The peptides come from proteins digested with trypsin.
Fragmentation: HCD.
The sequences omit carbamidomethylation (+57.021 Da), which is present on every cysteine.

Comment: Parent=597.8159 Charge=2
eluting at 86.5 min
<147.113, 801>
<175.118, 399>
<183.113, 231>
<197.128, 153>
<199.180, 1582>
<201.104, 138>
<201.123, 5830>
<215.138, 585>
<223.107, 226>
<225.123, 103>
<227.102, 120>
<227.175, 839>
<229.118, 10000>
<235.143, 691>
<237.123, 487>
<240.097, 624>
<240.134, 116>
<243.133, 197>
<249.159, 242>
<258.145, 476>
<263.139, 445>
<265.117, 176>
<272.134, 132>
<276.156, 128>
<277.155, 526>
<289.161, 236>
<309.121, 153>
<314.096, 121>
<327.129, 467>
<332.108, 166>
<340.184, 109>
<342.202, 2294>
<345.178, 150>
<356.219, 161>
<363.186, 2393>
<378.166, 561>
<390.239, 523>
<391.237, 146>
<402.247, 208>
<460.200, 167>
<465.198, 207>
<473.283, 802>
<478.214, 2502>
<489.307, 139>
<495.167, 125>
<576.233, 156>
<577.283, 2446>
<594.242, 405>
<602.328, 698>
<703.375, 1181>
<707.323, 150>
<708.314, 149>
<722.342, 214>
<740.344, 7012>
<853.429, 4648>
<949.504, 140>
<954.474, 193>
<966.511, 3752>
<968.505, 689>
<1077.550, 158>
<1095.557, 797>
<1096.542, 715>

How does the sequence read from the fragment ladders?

Given a precursor m/z of 597.8159 and a charge of 2+, the neutral mass equals 1193.617 Da.

In the y series, reading runs from the C-terminus and begins at water plus a proton (19.018):
y1 147.113: +128.095 = K
y2 276.156: +129.043 = E
y3 363.186: +87.030 = S
y4 478.214: +115.028 = D
y5 577.283: +99.069 = V
y6 740.344: +163.061 = Y
y7 853.429: +113.085 = L/I
y8 966.511: +113.082 = L/I
y9 1095.557: +129.046 = E
From the final y ion to the full peptide (MH+): 99.07 = V

From the N-terminus, the b series, with one proton (1.007) as its origin:
b2 229.118: +228.111 = tentatively D + L/I, or E + V, or M + P, order unknown
b3 342.202: +113.084 = L/I

Record: peptide VEIIYVDSEK, matched; mass 1193.618 Da, calculated. Caveat: nothing in these steps tells L from I.

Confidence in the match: high
Peak identities:
- 147.113: y1
- 276.156: y2
- 363.186: y3
- 478.214: y4
- 577.283: y5
- 740.344: y6
- 853.429: y7
- 966.511: y8
- 1095.557: y9
- 229.118: b2
- 342.202: b3
- 258.145: y2-H2O
- 345.178: y3-H2O
- 460.200: y4-H2O
- 1077.550: y9-H2O
- 201.123: a2
- 199.180: int II-CO
- 215.138: int EI-CO
- 225.123: int EI-H2O
- 227.175: int II
- 235.143: int YV-CO
- 243.133: int EI
- 249.159: int IY-CO
- 263.139: int YV
- 277.155: int IY
- 314.096: int DSE-H2O
- 332.108: int DSE
- 356.219: int EII
- 378.166: int YVD
- 390.239: int IIY
- 465.198: int YVDS
- 489.307: int IIYV